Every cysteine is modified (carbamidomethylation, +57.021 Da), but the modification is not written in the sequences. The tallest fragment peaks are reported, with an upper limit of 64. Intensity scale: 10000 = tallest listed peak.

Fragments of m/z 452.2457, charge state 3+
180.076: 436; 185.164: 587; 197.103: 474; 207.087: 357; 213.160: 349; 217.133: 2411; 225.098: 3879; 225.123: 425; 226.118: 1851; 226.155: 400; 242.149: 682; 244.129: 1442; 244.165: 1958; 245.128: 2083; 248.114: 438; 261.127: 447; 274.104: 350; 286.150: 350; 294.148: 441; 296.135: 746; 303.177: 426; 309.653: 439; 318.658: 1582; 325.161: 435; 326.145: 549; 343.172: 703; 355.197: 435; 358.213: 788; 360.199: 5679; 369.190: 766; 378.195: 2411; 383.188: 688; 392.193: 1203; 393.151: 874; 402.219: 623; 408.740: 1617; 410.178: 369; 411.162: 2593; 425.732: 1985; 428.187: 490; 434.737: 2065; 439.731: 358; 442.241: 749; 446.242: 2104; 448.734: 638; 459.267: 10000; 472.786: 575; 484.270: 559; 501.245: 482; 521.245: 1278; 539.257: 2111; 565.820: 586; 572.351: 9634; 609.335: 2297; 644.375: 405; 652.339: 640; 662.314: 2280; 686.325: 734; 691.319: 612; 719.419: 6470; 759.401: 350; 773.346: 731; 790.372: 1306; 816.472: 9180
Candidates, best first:
1. HSADKPFLVGQR (firm, 99%)
Modifications: none
Calculated monoisotopic mass: 1353.7153 Da
Share of listed intensity explained: 76%
Backbone bonds with an ion: 10 of 11
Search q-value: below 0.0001
From protein: V-type proton ATPase catalytic subunit A (CTHT_0027860, G0S792)
Taxon: Chaetomium thermophilum
Measured neutral mass: 1353.715 Da
Residues the ladder does not order: Q11-R12
Fragment annotation:
185.164: int LV-CO
197.103: a2
207.087: b2-H2O
213.160: int LV
217.133: int PF-CO
225.098: b2
226.155: int KP
244.129: int DK
245.128: int PF
261.127: b5-H2O++
274.104: int SAD
286.150: y2-NH3
296.135: b3
303.177: y2
309.653: b6-H2O++
318.658: b6++
343.172: y3-NH3
358.213: int PFL
360.199: y3
383.188: b7-H2O++
392.193: b7++
393.151: b4-H2O
408.740: y7++
411.162: b4
439.731: b8-H2O++
442.241: y4-NH3
446.242: prec-H2O+++
448.734: b8++
459.267: y4
472.786: y8++
521.245: b5-H2O
539.257: b5
565.820: y10++
572.351: y5
609.335: y11++
719.419: y6
816.472: y7

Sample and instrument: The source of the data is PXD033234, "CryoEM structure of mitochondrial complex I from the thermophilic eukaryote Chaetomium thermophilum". Organism: Thermochaetoides thermophila. Recorded for this sample: material: purified mitochondrial complex I. Digestion of the proteins employed trypsin. How were the spectra acquired? On Orbitrap Fusion Lumos, using HCD.